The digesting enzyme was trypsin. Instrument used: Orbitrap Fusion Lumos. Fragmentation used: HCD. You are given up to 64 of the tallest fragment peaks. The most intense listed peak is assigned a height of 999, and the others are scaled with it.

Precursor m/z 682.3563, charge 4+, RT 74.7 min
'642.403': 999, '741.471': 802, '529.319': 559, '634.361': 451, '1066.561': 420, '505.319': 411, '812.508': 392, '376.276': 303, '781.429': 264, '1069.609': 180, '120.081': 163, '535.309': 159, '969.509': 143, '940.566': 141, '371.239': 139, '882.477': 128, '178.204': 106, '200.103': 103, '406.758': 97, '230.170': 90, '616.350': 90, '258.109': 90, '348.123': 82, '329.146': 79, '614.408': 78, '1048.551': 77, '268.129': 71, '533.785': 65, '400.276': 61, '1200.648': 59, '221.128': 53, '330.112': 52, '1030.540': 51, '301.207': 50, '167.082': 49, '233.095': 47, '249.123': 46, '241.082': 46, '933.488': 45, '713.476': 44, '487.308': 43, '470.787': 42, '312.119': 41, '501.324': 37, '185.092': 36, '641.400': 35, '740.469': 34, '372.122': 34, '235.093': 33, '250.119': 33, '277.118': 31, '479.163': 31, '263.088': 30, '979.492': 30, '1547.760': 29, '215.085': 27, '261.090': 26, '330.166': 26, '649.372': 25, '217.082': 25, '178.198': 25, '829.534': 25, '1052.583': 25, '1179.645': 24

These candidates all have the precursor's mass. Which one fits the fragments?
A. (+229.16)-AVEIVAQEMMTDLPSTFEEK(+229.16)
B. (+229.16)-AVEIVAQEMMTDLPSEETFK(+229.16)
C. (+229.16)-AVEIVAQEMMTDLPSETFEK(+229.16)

A
Count of matched b and y ions: 19 for A, 16 for B and 17 for C.

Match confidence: 99%
Ion assignments: 642.403 b4, 741.471 b5, 529.319 b3, 634.361 y3, 1066.561 y7, 505.319 y2, 812.508 b6, 376.276 y1, 781.429 y4, 1069.609 b8, 120.081 imm. F, 969.509 y6, 940.566 b7, 882.477 y5, 200.103 int AQ, 230.170 intact tag, 616.350 y3-H2O, 258.109 int QE, 348.123 int MTD, 329.146 int AQE, 614.408 a4, 1048.551 y7-H2O, 533.785 y7^2, 400.276 b2, 1200.648 b9, 221.128 int TF-CO, 330.112 int MTD-H2O, 301.207 b1, 167.082 int PS-H2O, 233.095 int MT, 249.123 int TF, 713.476 a5, 487.308 y2-H2O, 501.324 a3, 185.092 int PS, 235.093 int MM-CO, 277.118 int FE, 479.163 int MMTD, 263.088 int MM, 1547.760 b12, 215.085 int MT-H2O, 261.090 int EM, 330.166 int TDL, 217.082 int TD, 1052.583 b8-NH3, 1179.645 y8